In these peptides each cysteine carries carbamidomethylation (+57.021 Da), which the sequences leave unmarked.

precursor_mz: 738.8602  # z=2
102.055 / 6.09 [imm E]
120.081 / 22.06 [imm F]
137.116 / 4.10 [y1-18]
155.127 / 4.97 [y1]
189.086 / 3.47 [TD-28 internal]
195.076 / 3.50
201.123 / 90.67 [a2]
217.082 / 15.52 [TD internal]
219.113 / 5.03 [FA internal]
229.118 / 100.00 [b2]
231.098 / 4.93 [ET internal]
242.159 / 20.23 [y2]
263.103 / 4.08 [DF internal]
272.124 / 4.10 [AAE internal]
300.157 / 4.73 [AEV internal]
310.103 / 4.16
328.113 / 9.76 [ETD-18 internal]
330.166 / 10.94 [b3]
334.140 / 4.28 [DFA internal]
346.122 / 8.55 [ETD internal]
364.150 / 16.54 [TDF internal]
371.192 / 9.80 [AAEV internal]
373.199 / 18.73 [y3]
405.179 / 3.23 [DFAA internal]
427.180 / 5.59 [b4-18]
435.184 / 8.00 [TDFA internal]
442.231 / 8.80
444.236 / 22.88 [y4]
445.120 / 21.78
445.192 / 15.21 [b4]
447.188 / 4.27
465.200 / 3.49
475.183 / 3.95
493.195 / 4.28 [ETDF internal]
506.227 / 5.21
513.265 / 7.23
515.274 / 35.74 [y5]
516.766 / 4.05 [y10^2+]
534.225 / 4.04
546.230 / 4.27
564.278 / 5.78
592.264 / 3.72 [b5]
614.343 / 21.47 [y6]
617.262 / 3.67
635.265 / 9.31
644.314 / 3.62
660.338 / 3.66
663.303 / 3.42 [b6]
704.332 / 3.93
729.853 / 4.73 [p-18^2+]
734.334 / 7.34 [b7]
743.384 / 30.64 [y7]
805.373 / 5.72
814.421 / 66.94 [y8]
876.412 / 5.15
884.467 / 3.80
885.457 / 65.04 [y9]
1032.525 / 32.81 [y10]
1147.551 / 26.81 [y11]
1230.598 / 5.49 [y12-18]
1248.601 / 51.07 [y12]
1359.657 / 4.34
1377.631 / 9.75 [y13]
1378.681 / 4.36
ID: VETDFAAEVAAMSK[Label:13C(6)15N(2)] (confident, 99%)
Modifications: a heavy SILAC label on K14 | Monoisotopic mass: 1475.7057 Da | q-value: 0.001 | Organism: Escherichia coli | Stretches of unproven order: none

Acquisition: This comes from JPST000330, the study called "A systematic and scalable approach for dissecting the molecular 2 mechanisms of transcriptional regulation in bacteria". Source organism: Escherichia coli. SILAC-labelled E. coli lysates were enriched for proteins binding immobilised promoter DNA versus scrambled DNA, digested and analysed by LC-MS/MS on an LTQ Orbitrap Elite. Enzymatic digestion was performed using trypsin. Precursors were fragmented using HCD; instrument: LTQ Orbitrap Elite.